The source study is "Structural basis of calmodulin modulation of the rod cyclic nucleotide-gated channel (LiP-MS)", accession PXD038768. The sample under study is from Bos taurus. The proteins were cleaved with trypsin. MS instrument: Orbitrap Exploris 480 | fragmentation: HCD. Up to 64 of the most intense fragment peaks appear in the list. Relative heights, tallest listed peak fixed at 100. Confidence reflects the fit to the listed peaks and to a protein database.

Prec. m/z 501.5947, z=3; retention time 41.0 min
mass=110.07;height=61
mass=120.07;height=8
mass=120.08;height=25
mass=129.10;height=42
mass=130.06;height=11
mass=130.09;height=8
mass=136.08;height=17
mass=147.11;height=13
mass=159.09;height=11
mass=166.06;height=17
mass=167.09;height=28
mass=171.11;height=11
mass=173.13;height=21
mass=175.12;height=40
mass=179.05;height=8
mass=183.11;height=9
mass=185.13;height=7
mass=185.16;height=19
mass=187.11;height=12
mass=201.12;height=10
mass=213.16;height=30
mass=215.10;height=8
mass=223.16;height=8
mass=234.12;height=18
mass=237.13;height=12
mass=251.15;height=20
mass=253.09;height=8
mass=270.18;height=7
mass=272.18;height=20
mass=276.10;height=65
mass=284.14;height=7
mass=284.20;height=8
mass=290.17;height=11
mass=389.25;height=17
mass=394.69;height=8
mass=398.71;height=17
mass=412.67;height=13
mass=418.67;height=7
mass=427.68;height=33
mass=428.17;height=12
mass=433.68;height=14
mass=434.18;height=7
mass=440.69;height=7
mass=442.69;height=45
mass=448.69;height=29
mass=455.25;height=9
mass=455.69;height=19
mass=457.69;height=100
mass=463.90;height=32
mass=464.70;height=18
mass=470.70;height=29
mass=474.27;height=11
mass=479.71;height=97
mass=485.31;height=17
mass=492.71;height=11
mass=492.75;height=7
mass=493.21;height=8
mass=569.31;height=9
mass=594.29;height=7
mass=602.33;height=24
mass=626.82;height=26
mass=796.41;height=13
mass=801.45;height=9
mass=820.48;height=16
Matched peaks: [(175.12, "y1 +R"), (474.27, "y4 +VAE"), (602.33, "y5 +Q"), (796.41, "y6 +H(cam)"), (398.71, "y6++"), (455.25, "y7++ +L"), (569.31, "y9++ +VE"), (626.82, "y10++ +D"), (463.90, "y11+++ +H"), (251.15, "b2 +LH"), (594.29, "b5 +DVE"), (223.16, "a2"), (110.07, "Imm-H")]
Likeliest peptide: LHDVELH(cam)QVAER, highly likely
Modified residues: carbamidomethylation on H7 | Chemical formula: C64H103N21O21 | Theoretical neutral mass: 1501.7637 Da | Error: -1.0 ppm | Explained intensity: 22% | Bond coverage: 8 of 11 | Precursor neutral mass: 1501.762 Da